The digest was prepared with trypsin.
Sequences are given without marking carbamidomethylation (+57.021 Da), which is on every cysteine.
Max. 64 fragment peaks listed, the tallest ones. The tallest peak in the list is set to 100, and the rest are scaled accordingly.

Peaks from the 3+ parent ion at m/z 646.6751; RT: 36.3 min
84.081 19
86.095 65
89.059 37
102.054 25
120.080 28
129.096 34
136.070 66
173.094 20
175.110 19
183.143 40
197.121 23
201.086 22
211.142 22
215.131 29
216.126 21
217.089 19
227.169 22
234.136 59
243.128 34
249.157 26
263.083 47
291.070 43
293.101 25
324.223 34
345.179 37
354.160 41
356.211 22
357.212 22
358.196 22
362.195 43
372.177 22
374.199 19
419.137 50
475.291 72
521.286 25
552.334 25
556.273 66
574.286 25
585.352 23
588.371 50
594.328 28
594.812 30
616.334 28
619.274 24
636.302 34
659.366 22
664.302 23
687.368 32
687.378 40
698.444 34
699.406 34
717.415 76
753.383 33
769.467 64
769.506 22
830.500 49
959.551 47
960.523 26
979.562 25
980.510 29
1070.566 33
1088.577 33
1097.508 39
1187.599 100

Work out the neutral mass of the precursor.
The expression (m/z − 1.00728) × 3 evaluates to 1937.003 Da.

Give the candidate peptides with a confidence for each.
EAYPILYEELEILQSK (prob. 99%)

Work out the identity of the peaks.
475.291,y4+
588.371,y5+
717.415,y6+
830.500,y7+
959.551,y8+
1088.577,y9+
201.086,b2+
574.286,b5+
687.368,b6+
345.179,y3-NH3+
699.406,y6-H2O+
1070.566,y9-H2O+
556.273,b5-H2O+
102.054,a1+
173.094,a2+
372.177,int. EEL
616.334,int. PILYE
84.081,imm. K-NH3
86.095,imm. L/I